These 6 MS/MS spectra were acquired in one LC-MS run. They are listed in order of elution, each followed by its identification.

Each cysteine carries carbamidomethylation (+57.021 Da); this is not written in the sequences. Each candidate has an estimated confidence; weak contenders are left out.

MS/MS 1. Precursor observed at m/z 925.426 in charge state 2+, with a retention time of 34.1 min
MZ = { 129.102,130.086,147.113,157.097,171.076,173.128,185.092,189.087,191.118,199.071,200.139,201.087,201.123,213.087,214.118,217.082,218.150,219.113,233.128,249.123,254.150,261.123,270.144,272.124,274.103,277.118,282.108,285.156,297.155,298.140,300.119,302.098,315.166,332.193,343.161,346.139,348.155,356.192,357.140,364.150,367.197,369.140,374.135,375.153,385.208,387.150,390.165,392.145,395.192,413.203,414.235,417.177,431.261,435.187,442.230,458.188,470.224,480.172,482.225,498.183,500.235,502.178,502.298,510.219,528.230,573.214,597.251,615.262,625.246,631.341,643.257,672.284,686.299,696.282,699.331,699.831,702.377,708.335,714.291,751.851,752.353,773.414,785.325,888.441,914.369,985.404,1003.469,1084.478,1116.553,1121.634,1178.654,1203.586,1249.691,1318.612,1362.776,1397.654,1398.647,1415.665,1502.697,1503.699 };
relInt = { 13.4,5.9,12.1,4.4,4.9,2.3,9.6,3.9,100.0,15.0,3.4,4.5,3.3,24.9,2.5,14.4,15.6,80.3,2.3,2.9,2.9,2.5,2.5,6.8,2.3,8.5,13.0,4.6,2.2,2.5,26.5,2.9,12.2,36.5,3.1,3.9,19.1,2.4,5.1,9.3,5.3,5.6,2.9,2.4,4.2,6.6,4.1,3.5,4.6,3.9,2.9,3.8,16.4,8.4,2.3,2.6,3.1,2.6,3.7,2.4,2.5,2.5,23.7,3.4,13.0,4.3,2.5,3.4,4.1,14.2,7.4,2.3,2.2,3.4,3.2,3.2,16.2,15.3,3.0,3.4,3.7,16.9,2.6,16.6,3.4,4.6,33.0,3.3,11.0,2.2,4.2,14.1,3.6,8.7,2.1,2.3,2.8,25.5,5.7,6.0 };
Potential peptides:
  AFESPDSLDDAAEAVNAK 99%
Formula: C78H120N20O32 | Monoisotopic mass: 1848.8378 Da | Organism: Aliivibrio salmonicida
Identified fragments: 129.10 [y1-H2O], 130.09 [y1-NH3], 147.11 [y1], 157.10 [internal SP-CO], 185.09 [internal SP], 189.09 [internal ES-CO], 191.12 [a2], 199.07 [internal ES-H2O], 200.14 [y2-H2O], 201.09 [internal AE], 201.12 [y2-NH3], 213.09 [internal PD], 214.12 [internal VN], 217.08 [internal ES], 218.15 [y2], 219.11 [b2], 249.12 [internal FE-CO], 272.12 [internal AAE], 277.12 [internal FE], 282.11 [internal SPD-H2O], 285.16 [internal AVN], 300.12 [internal SPD], 302.10 [internal DDA], 315.17 [y3-NH3], 332.19 [y3], 343.16 [internal AAEA], 346.14 [internal FES-H2O], 348.16 [b3], 356.19 [internal AVNA], 364.15 [internal FES], 387.15 [internal SPDS], 413.20 [internal PDSL], 414.24 [y4-NH3], 417.18 [b4-H2O], 431.26 [y4], 435.19 [b4], 502.30 [y5], 528.23 [internal PDSLD], 631.34 [y6], 643.26 [internal PDSLDD], 699.33 [y14-H2O++], 699.83 [y14-H2O++ M+1], 702.38 [y7], 708.34 [y14++], 751.85 [y15++], 752.35 [y15++ M+1], 773.41 [y8], 888.44 [y9], 1003.47 [y10], 1116.55 [y11], 1203.59 [y12], 1318.61 [y13], 1397.65 [y14-H2O], 1398.65 [y14-NH3], 1415.67 [y14], 1502.70 [y15], 1503.70 [y15 M+1]

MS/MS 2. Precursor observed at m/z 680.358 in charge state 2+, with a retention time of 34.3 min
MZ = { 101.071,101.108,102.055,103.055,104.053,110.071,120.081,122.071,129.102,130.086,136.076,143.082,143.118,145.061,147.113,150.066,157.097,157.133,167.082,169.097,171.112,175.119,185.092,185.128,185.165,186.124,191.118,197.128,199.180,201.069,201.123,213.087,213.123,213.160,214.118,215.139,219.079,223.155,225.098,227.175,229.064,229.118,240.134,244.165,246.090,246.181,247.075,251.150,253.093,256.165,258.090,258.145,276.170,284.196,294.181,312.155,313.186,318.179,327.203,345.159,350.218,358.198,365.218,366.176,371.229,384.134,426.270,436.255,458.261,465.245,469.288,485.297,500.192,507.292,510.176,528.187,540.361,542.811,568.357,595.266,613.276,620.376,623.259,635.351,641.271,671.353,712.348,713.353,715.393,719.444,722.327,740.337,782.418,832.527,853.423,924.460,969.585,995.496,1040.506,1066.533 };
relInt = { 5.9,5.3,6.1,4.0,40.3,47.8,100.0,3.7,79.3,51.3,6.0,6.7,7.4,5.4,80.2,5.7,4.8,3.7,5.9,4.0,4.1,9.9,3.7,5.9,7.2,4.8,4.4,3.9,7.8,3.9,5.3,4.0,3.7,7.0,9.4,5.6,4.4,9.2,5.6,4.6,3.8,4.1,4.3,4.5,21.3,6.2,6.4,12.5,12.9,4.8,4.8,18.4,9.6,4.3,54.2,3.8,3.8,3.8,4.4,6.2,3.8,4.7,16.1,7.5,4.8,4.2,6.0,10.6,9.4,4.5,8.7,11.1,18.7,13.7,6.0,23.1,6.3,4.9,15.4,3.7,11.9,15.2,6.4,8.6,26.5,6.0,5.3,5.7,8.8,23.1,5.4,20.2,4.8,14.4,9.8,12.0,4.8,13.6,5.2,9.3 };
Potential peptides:
  GSMDHLVIAAAFK 99%
Formula: C61H98N16O17S | Monoisotopic mass: 1358.7017 Da | Organism: Aliivibrio salmonicida
Identified fragments: 101.11 [imm. K], 104.05 [imm. M], 110.07 [imm. H], 120.08 [imm. F], 129.10 [y1-H2O], 130.09 [y1-NH3], 143.08 [internal AA], 145.06 [b2], 147.11 [y1], 157.13 [internal IA-CO], 185.13 [internal IA], 185.17 [internal LV-CO], 201.07 [internal SM-H2O], 213.16 [internal LV], 214.12 [internal AAA], 219.08 [internal SM], 223.16 [internal HL-CO], 225.10 [internal DH-CO], 247.08 [internal MD], 251.15 [internal HL], 253.09 [internal DH], 256.17 [internal IAA], 258.09 [b3-H2O], 276.17 [y2-H2O], 284.20 [internal VIA], 294.18 [y2], 327.20 [internal IAAA], 350.22 [internal HLV], 365.22 [y3], 366.18 [internal DHL], 384.13 [internal MDH], 436.26 [y4], 465.25 [internal DHLV], 485.30 [y9++], 500.19 [a5], 507.29 [y5], 510.18 [b5-H2O], 528.19 [b5], 542.81 [y10++], 613.28 [a6], 620.38 [y6], 623.26 [b6-H2O], 641.27 [b6], 671.35 [p-H2O++], 712.35 [a7], 719.44 [y7], 722.33 [b7-H2O], 740.34 [b7], 832.53 [y8], 853.42 [b8], 924.46 [b9], 969.59 [y9], 995.50 [b10], 1066.53 [b11]
Apparently also in the isolation window: RGIAAVM[Oxidation]PSVEEFPYTVR, 3+, precursor 680.02. Ions: 175.12 [y1], 469.29 [b5], 568.36 [b6], 635.35 [y5], 715.39 [b7], 782.42 [y6], 1040.51 [y8]

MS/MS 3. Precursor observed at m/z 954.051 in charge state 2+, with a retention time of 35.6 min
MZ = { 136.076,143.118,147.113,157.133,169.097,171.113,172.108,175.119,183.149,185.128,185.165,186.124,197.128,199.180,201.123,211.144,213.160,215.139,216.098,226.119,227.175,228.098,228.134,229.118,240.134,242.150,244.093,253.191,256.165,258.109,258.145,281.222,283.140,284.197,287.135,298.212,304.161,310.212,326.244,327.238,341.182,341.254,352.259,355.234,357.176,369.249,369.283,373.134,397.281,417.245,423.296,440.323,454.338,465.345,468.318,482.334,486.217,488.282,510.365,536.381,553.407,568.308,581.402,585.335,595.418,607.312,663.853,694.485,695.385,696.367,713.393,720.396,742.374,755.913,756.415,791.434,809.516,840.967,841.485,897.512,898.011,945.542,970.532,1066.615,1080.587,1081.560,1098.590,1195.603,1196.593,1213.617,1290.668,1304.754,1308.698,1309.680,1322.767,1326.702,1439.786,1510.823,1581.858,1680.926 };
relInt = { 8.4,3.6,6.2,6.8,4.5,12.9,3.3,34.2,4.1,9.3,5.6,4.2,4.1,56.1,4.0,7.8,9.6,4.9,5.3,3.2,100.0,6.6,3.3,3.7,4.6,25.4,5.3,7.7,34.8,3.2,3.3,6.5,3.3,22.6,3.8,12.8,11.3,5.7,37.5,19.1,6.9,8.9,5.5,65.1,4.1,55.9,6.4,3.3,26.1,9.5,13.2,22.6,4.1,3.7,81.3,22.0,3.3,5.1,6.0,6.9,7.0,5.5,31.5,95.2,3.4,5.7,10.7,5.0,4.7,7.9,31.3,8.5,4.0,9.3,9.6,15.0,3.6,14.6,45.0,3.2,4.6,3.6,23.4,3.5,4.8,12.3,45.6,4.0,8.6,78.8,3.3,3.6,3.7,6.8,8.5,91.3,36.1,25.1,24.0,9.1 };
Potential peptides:
  ILVAAIIDQEKQPALER 99%
Formula: C85H147N23O26 | Monoisotopic mass: 1906.0888 Da | Organism: Aliivibrio salmonicida
Identified fragments: 143.12 [internal VA-CO], 157.13 [internal AI-CO], 169.10 [internal PA], 171.11 [internal VA], 175.12 [y1], 185.13 [internal AI], 185.17 [internal LV-CO], 199.18 [a2], 201.12 [internal ID-CO], 213.16 [internal LV], 216.10 [internal DQ-CO], 226.12 [internal QP], 227.18 [b2], 229.12 [internal ID], 240.13 [internal EK-H2O], 242.15 [internal VAA], 244.09 [internal DQ], 256.17 [internal AAI], 258.11 [internal QE], 258.15 [internal EK], 284.20 [internal LVA], 287.14 [y2-NH3], 298.21 [internal AII], 304.16 [y2], 326.24 [b3], 355.23 [internal LVAA], 357.18 [internal IDQ], 369.25 [internal AAII], 369.28 [a4], 373.13 [internal DQE], 397.28 [b4], 417.25 [y3], 440.32 [a5], 468.32 [b5], 486.22 [internal IDQE], 488.28 [y4], 553.41 [a6], 568.31 [y5-NH3], 581.40 [b6], 585.34 [y5], 607.31 [y10++], 663.85 [y11++], 694.49 [b7], 695.39 [y6-H2O], 696.37 [y6-NH3], 713.39 [y6], 720.40 [y12++], 755.91 [y13++], 756.42 [y13++ M+1], 791.43 [y14++], 809.52 [b8], 840.97 [y15++], 841.49 [y7], 897.51 [y16++], 898.01 [y16++ M+1], 945.54 [p-NH3++], 970.53 [y8], 1066.62 [b10], 1080.59 [y9-H2O], 1081.56 [y9-NH3], 1098.59 [y9], 1195.60 [y10-H2O], 1196.59 [y10-NH3], 1213.62 [y10], 1304.75 [b12-H2O], 1308.70 [y11-H2O], 1309.68 [y11-NH3], 1322.77 [b12], 1326.70 [y11], 1439.79 [y12], 1510.82 [y13], 1581.86 [y14], 1680.93 [y15]

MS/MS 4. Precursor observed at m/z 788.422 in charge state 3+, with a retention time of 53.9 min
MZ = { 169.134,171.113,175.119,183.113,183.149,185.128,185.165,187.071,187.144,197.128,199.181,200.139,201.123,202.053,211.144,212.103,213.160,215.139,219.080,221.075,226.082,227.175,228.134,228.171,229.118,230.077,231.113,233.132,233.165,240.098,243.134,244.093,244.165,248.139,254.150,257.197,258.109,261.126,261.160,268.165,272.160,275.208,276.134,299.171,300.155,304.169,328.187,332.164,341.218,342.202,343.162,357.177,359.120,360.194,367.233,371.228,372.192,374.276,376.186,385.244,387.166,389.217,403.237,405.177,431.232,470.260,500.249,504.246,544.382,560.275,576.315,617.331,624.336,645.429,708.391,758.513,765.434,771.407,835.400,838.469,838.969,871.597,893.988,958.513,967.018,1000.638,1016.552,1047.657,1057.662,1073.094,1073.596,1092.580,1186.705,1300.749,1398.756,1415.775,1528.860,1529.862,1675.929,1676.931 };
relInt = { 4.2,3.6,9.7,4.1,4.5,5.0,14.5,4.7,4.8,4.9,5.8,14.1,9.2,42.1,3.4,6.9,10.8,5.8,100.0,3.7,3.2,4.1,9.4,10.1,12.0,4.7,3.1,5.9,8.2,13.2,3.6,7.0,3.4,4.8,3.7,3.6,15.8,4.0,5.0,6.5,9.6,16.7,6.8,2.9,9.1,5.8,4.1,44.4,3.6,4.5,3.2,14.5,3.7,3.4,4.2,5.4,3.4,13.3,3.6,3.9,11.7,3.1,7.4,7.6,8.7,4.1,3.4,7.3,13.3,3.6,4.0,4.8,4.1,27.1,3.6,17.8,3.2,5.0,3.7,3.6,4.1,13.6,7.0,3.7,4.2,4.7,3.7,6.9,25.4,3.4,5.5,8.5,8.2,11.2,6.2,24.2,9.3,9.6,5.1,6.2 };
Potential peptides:
  AM[Oxidation]IVEQFIDNEGELITGIVKK 99%
Formula: C105H175N25O34S | Monoisotopic mass: 2362.2454 Da | Organism: Aliivibrio salmonicida
Identified fragments: 171.11 [internal GI], 185.17 [internal IV-CO], 187.07 [internal EG], 187.14 [internal IT-CO], 197.13 [internal IT-H2O], 199.18 [internal LI-CO], 201.12 [internal VE-CO], 213.16 [internal IV], 215.14 [internal IT], 219.08 [b2], 226.08 [internal NE-H2O], 227.18 [internal LI], 228.17 [internal VK], 229.12 [internal VE], 230.08 [internal DN], 233.13 [internal M[Oxidation]I-CO], 233.17 [internal FI-CO], 240.10 [internal EQ-H2O], 243.13 [internal EL], 244.09 [internal NE], 248.14 [internal QF-CO], 254.15 [internal ITG-H2O], 257.20 [y2-H2O], 258.11 [internal EQ], 261.13 [internal M[Oxidation]I], 261.16 [internal FI], 268.17 [b3-CH4SO], 272.16 [internal ITG], 275.21 [y2], 276.13 [internal QF], 300.16 [internal GEL], 304.17 [a3], 332.16 [b3], 342.20 [internal IVE], 343.16 [internal IDN], 357.18 [internal VEQ], 359.12 [internal DNE], 360.19 [internal M[Oxidation]IV], 367.23 [b4-CH4SO], 371.23 [internal TGIV], 374.28 [y3], 376.19 [internal FID], 385.24 [internal LITG], 387.17 [internal EQF-H2O], 389.22 [internal QFI], 403.24 [a4], 405.18 [internal EQF], 431.23 [b4], 470.26 [internal IVEQ], 504.25 [internal VEQF], 544.38 [y5], 560.28 [b5], 624.34 [b6-CH4SO], 645.43 [y6], 708.39 [y13++], 758.51 [y7], 771.41 [b7-CH4SO], 835.40 [b7], 838.47 [y15++], 838.97 [y15++ M+1], 871.60 [y8], 893.99 [y16-NH3++], 958.51 [y17-NH3++], 967.02 [y17++], 1000.64 [y9], 1016.55 [y18++], 1057.66 [y10], 1073.09 [y19++], 1073.60 [y19++ M+1], 1186.71 [y11], 1300.75 [y12], 1398.76 [y13-NH3], 1415.78 [y13], 1528.86 [y14], 1529.86 [y14 M+1], 1675.93 [y15], 1676.93 [y15 M+1]

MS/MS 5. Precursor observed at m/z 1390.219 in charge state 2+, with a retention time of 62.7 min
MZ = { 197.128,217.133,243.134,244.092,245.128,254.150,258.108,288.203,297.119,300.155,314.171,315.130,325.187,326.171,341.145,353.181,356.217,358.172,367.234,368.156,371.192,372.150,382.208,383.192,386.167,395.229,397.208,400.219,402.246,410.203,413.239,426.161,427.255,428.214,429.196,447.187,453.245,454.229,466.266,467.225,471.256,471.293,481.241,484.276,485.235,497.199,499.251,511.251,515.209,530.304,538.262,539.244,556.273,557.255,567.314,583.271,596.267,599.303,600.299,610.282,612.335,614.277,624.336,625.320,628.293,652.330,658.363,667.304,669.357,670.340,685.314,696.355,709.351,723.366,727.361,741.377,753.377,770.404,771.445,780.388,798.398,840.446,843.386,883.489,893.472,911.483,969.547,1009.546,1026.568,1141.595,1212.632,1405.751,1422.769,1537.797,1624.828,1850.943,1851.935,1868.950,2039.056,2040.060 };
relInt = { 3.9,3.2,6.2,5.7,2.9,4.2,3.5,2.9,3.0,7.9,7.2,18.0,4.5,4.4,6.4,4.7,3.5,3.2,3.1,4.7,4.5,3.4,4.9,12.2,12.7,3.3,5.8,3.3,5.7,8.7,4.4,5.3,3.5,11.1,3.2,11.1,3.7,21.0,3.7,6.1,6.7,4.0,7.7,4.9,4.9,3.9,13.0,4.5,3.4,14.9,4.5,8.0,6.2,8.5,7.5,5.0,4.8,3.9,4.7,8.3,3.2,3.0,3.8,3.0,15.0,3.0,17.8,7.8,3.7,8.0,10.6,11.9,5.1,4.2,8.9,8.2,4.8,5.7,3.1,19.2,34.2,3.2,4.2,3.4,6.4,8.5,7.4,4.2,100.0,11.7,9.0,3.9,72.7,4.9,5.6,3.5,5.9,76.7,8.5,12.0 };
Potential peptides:
  AGADALELGIPFSDPLADGPTIQGANIR 99%
Formula: C122H195N33O41 | Monoisotopic mass: 2778.4188 Da | Organism: Aliivibrio salmonicida
Identified fragments: 217.13 [internal PF-CO], 243.13 [internal LE], 244.09 [internal GAD], 245.13 [internal PF], 258.11 [internal ADA], 288.20 [y2], 297.12 [b4-H2O], 300.16 [internal DAL], 314.17 [internal ALE], 315.13 [b4], 326.17 [internal DPL], 341.15 [internal ADGP], 356.22 [internal LEL], 358.17 [a5], 368.16 [b5-H2O], 371.19 [internal ADAL], 386.17 [b5], 397.21 [internal DPLA], 400.22 [internal TIQG], 402.25 [y3], 413.24 [internal LELG], 427.26 [internal ALEL], 429.20 [internal DALE], 447.19 [internal PFSD], 454.23 [internal PLADG], 471.26 [a6], 481.24 [b6-H2O], 499.25 [b6], 530.30 [y5], 600.30 [a7], 610.28 [b7-H2O], 628.29 [b7], 658.36 [y6], 723.37 [b8-H2O], 741.38 [b8], 770.40 [a9], 771.45 [y7], 780.39 [b9-H2O], 798.40 [b9], 883.49 [a10], 893.47 [b10-H2O], 911.48 [b10], 969.55 [y9], 1009.55 [y10-NH3], 1026.57 [y10], 1141.60 [y11], 1212.63 [y12], 1405.75 [y14-NH3], 1422.77 [y14], 1537.80 [y15], 1624.83 [y16], 1850.94 [y18-H2O], 1851.94 [y18-NH3], 1868.95 [y18], 2039.06 [y20], 2040.06 [y20 M+1]

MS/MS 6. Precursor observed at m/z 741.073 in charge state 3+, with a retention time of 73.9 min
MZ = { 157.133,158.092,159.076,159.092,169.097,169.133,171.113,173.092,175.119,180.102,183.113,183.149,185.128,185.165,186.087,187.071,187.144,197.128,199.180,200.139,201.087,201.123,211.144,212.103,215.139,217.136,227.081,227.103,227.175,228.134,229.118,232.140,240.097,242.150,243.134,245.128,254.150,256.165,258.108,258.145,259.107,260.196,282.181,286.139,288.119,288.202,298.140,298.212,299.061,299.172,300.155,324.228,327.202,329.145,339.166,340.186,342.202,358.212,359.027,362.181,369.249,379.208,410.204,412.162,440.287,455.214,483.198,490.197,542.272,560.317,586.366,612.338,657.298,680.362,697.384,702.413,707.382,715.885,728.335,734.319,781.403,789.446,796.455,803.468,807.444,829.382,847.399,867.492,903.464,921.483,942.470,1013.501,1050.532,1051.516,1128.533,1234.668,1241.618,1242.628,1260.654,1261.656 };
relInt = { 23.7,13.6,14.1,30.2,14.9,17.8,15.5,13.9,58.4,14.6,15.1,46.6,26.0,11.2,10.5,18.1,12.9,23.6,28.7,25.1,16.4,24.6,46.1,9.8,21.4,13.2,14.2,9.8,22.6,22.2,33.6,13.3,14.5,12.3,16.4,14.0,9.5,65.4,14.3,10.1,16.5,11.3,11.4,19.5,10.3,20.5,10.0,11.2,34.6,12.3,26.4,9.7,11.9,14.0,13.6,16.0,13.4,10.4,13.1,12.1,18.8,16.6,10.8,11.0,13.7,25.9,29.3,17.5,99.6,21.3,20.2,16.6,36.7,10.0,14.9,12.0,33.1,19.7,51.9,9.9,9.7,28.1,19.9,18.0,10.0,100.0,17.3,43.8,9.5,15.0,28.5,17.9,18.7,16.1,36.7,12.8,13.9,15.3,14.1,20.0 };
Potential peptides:
  AALLAEQVAIIDALTADYGFR 90%
Formula: C101H161N25O31 | Monoisotopic mass: 2220.1790 Da | Organism: Aliivibrio salmonicida
Identified fragments: 158.09 [y1-NH3], 175.12 [y1], 256.17 [b3], 288.12 [internal TAD], 298.21 [internal ALL], 299.17 [internal QVA], 300.16 [internal IDA], 329.15 [internal AEQ], 342.20 [internal IID], 362.18 [y3-NH3], 369.25 [b4], 379.21 [y3], 440.29 [b5], 542.27 [y4], 657.30 [y5], 680.36 [b7-NH3], 697.38 [b7], 728.34 [y6], 796.46 [b8], 829.38 [y7], 867.49 [b9], 942.47 [y8], 1013.50 [y9], 1128.53 [y10], 1241.62 [y11], 1242.63 [y11 M+1]

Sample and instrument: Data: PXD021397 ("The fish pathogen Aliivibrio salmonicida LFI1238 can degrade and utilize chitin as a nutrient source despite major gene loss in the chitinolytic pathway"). This one is from Aliivibrio salmonicida LFI1238. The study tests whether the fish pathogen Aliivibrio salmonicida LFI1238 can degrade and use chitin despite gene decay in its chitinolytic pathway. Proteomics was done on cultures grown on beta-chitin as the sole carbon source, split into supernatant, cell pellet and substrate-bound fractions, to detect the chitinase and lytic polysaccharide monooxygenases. Sample conditions: strain: LFI1238; medium: minimal medium with 1% beta-chitin as sole carbon source; time: mid-exponential phase. Proteolytic enzyme: trypsin. Instrument: Q Exactive (fragmentation by HCD).